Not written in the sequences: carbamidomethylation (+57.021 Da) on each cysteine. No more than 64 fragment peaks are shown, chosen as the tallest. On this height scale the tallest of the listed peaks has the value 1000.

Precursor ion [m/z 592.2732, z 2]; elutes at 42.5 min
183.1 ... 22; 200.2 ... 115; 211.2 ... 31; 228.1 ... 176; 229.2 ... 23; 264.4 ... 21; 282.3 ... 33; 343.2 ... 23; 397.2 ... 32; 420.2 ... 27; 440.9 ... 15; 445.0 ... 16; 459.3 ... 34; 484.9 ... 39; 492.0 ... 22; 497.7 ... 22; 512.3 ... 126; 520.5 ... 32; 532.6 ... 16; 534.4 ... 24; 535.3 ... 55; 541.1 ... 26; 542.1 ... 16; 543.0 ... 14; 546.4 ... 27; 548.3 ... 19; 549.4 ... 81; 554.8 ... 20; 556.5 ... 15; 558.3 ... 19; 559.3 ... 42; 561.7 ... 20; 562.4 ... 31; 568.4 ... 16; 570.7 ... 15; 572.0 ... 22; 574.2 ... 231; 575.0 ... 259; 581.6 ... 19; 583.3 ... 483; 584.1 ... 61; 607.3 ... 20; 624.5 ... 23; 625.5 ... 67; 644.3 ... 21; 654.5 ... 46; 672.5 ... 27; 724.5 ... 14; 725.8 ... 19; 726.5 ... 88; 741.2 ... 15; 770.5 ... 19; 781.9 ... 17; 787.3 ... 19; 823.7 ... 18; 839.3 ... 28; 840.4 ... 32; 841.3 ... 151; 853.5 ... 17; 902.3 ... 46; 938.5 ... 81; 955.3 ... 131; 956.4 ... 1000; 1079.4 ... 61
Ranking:
- NLDDTIDDEK(+6.02) (0.99)
PTMs: a heavy SILAC label on K10
Chemical formula: C41[13C]6H76N12O23
Matched intensity: 62%
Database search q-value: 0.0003
Organism: Mus musculus
Observed mass: 1182.532 Da
What each peak is: 200.2 -> a2, 211.2 -> b2-NH3, 228.1 -> b2, 264.4 -> y2-H2O, 282.3 -> y2, 343.2 -> b3, 397.2 -> y3, 512.3 -> y4, 535.3 -> y9²⁺, 559.3 -> b5, 583.3 -> prec-H2O²⁺, 625.5 -> y5, 644.3 -> a6, 654.5 -> b6-H2O, 672.5 -> b6, 726.5 -> y6, 841.3 -> y7, 902.3 -> b8, 938.5 -> y8-H2O, 956.4 -> y8

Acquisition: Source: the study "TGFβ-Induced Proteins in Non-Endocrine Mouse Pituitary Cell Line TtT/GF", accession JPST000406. The biological material was derived from Mus musculus. Sample details: strain: TtT/GF; material: cultured cells; silac mix: vehicle (light) and TGFβ (heavy); fraction: fraction 1. Proteins were digested with trypsin. Analysis was carried out on LTQ Orbitrap. The fragment scans are low resolution (about ±0.5 m/z).